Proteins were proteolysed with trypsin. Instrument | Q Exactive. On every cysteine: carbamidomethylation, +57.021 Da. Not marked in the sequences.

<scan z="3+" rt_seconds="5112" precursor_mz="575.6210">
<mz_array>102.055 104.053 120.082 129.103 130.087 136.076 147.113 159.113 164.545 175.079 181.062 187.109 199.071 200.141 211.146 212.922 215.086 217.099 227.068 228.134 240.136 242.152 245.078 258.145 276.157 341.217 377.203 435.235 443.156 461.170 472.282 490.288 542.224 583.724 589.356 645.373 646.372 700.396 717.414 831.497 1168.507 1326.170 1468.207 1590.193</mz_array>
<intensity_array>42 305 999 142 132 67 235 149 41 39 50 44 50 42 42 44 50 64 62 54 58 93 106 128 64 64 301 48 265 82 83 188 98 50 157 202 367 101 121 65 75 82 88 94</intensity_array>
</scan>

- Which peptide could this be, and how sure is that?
  - EDFSVADMLQVLTEK | secure

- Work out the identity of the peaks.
  147.113  y1
276.157  y2
377.203  y3
490.288  y4
589.356  y5
717.414  y6
245.078  b2
129.103  y1-H2O
130.087  y1-NH3
258.145  y2-H2O
472.282  y4-H2O
700.396  y6-NH3
227.068  b2-H2O
461.170  b4-H2O
102.055  a1
159.113  int. SV-CO
187.109  int. SV
200.141  int. QV-CO
228.134  int. QV
242.152  int. LQ
341.217  int. LQV
104.053  imm. M
120.082  imm. F